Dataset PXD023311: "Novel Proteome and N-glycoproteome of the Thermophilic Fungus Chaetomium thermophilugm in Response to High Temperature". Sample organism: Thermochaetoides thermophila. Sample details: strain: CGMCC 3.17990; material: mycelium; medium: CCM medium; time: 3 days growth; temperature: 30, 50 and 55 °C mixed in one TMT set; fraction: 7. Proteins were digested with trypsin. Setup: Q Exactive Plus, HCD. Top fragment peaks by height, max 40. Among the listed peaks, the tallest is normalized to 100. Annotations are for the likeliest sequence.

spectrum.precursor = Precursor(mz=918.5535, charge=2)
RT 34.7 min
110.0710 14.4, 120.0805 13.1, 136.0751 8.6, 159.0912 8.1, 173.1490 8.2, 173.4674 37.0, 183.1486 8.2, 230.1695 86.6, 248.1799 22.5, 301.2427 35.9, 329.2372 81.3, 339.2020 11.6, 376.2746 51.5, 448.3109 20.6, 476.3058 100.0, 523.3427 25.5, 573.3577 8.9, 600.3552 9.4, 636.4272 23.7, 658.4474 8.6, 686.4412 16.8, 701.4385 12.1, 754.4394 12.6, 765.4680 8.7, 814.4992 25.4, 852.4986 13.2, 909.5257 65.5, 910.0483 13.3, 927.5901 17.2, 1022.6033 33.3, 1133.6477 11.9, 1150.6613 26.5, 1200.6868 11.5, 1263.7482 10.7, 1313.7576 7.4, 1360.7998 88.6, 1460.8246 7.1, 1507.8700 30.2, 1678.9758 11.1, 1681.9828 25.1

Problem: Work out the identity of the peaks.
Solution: y1 +K(tmt) (376.27), y2 +F (523.34), y3 +L (636.43), y4 +E (765.47), y5 +S (852.50), y6 +G (909.53), y7 +I (1022.60), y8 +Q (1150.66), y9 +I (1263.75), y10 +P (1360.80), y11 +F (1507.87), y11(2+) (754.44), b1 +(tmt)-V (329.24), b2 +F (476.31), b3 +P (573.36), b4 +I (686.44), b5 +Q (814.50), b6 +I (927.59), b9 +GSE (1200.69), b10 +L (1313.76), b11 +F (1460.82), y8-NH3 (1133.65), a1 (301.24), a2 (448.31), a4 (658.45), precursor-NH3(2+) (910.05), PIQ internal (339.20), imm F (120.08), whole tag (230.17)

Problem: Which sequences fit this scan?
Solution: (tmt)-VFPIQIGSELFK(tmt) 0.99